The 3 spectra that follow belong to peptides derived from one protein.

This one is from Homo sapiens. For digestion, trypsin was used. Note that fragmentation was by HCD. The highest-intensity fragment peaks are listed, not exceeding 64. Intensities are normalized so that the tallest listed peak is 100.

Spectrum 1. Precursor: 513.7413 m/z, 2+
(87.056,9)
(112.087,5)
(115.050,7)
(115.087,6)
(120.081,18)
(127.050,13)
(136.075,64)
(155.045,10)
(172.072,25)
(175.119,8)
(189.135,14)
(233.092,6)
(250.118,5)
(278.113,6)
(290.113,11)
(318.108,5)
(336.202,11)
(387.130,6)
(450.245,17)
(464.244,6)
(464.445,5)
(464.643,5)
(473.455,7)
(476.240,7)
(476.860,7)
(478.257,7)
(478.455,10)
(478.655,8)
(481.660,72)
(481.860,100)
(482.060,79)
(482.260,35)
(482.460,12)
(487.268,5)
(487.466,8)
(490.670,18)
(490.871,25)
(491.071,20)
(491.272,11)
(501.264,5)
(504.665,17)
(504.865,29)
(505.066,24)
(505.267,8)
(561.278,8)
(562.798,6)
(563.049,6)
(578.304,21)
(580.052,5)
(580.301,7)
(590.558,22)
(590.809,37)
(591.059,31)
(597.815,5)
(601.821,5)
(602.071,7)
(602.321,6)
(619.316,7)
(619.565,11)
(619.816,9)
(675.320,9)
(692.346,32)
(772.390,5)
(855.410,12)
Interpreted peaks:
ion	m/z
immonium Y	136.08
y5+	692.35
b2+	172.07
y4+	578.30
immonium F	120.08
y3+	450.25
y1+	189.14
y6+	855.41
y2+	336.20
b2-NH3+	155.05
immonium N	87.06
y5-NH3+	675.32
y4-NH3+	561.28
b3-NH3+	318.11
Best candidate: GNYNQNFR[+14.0157]
How sure: 0.99

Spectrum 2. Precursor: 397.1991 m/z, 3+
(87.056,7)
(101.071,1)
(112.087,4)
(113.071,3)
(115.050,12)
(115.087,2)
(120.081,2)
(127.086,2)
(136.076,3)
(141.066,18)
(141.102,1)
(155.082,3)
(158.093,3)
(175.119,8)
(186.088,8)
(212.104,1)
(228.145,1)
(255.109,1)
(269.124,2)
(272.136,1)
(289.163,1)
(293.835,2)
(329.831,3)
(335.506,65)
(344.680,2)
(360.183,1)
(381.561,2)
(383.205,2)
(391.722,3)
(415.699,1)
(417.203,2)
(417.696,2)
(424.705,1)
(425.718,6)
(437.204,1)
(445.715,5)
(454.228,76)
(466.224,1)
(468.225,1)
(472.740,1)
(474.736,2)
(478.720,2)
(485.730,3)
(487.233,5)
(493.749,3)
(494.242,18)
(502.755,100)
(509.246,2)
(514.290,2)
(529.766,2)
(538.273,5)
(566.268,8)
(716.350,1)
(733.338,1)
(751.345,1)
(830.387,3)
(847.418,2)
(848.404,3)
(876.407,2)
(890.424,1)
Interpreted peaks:
ion	m/z
y9++	502.76
y8++	454.23
y9+++	335.51
y9-NH3++	494.24
b2+	115.05
b3+	186.09
y1+	175.12
y5+	566.27
a2+	87.06
y7++	425.72
y10++	538.27
y8-NH3++	445.72
immonium R-NH3	112.09
internal PG	155.08
immonium Y	136.08
a3+	158.09
y4+	509.25
y10-NH3++	529.77
internal PG-CO	127.09
internal PGN	269.12
y7-NH3++	417.20
y2-NH3+	272.14
y6-NH3++	360.18
internal R[+14.0157]G	228.15
y2+	289.16
y8-NH3+	890.42
Best candidate: GGAPGNR[+14.0157]GGYNR
How sure: 0.99

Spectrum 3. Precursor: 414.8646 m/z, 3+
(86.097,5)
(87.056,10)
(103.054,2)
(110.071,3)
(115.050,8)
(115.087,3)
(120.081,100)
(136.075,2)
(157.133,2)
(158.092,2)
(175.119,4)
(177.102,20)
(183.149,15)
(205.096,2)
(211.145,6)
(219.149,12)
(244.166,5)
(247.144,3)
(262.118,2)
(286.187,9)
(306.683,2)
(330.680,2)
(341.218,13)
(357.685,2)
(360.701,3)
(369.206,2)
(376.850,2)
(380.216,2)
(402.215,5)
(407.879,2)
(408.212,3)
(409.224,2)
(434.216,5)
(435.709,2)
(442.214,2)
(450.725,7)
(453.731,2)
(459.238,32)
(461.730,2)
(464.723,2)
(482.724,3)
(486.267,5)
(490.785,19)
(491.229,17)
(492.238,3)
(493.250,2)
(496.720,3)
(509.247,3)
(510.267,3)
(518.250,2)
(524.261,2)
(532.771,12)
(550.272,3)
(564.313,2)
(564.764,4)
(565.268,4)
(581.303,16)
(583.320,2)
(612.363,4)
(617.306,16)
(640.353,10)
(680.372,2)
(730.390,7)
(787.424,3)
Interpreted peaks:
ion	m/z
immonium F	120.08
y8-CH4SO++	459.24
y8++	491.23
y9-CH4SO++	532.77
a2+	87.06
b2+	115.05
y7-CH4SO++	402.22
y7++	434.22
y9++ iso1	565.27
y9++	564.76
y1+	175.12
y5+	550.27
y8-NH3++	482.72
y6++	360.70
y9+++	376.85
b3+	262.12
y1-NH3+	158.09
y4+	493.25
Best candidate: GGFNM[+15.9949]R[+14.0157]GGNFR
How sure: 0.99

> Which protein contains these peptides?
Heterogeneous nuclear ribonucleoprotein U (HNRNPU, Q00839).

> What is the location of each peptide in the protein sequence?
GGFNMRGGNFR (710-720), GGAPGNRGGYNR (721-732), GNYNQNFR (780-787).

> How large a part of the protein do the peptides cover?
They cover 4% of the protein, 31 of its 825 residues.